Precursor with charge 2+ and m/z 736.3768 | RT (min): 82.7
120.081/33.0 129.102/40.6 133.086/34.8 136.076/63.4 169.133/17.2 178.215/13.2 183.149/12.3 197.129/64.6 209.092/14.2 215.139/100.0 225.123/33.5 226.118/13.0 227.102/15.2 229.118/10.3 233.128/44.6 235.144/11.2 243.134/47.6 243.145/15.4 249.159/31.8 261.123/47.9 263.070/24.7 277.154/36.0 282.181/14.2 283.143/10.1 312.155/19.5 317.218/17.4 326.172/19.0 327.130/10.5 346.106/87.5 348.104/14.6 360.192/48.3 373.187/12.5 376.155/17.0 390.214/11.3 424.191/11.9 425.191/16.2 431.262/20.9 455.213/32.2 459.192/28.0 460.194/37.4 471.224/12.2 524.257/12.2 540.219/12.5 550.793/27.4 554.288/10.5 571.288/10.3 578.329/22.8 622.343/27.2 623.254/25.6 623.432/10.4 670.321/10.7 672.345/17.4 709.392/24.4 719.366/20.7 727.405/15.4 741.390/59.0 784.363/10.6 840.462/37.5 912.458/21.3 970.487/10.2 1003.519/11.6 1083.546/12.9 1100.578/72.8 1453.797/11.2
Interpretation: ELEPYVYFNKGL
Certainty: 0.99
Runners-up: none found
PTMs: none | Calculated mass: 1470.7395 Da | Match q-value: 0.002 | Protein match: Sideroflexin-2 (SFXN2, Q96NB2) | Protein positions: 311-322 | Organism: Homo sapiens | Observed mass: 1470.739 Da | Stretches of unproven order: E1-L2, K10-L12
Peak identities: 120.081 imm(F), 136.076 imm(Y), 215.139 a2, 225.123 b2-H2O, 243.134 b2, 317.218 y3, 360.192 internal PYV, 390.214 internal FNK, 431.262 y4, 550.793 y9 2+, 578.329 y5, 670.321 internal PYVYF, 741.390 y6, 784.363 internal PYVYFN, 840.462 y7, 1003.519 y8, 1083.546 y9-NH3, 1100.578 y9

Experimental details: Source organism: Homo sapiens. Conditions of this sample: extract: HLA-I bound peptides (immunoprecipitation). There was no protease digestion in this experiment. The fragmentation method was HCD, and the measurements were made on Orbitrap Fusion Lumos.